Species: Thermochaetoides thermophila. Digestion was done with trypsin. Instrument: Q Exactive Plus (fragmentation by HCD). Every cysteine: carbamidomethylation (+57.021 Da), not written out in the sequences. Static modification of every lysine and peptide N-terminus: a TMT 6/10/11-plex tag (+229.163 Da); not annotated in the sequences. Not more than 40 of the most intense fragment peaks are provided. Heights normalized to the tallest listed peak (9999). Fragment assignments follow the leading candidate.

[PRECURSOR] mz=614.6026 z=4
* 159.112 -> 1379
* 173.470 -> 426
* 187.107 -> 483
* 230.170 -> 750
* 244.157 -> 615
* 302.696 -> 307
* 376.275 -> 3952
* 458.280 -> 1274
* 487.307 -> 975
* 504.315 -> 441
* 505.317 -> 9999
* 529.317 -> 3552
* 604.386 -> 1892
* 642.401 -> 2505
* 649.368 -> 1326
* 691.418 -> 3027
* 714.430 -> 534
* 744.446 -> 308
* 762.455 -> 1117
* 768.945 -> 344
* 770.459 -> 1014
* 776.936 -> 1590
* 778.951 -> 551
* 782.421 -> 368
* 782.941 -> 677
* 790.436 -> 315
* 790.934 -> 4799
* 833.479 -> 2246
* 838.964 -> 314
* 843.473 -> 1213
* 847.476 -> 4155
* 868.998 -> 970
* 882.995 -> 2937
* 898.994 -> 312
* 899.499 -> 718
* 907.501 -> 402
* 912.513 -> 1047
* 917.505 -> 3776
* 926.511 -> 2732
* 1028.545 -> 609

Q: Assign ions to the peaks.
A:
376.275 → y1+
505.317 → y2+
604.386 → y3+
302.696 → y3++
691.418 → y4+
762.455 → y5+
714.430 → y10++
778.951 → y11++
843.473 → y12++
907.501 → y13++
458.280 → b2+
529.317 → b3+
642.401 → b4+
770.459 → b5+
899.499 → b6+
1028.545 → b7+
649.368 → b9++
790.934 → b11++
847.476 → b12++
882.995 → b13++
926.511 → b14++
487.307 → y2-H2O+
244.157 → y2-H2O++
744.446 → y5-H2O+
898.994 → y13-NH3++
782.421 → b11-NH3++
838.964 → b12-NH3++
917.505 → b14-H2O++
159.112 → internal SV-CO
187.107 → internal SV
230.170 → tag ion

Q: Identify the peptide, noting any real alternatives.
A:
* LDALQEELRPWLASVEK: very high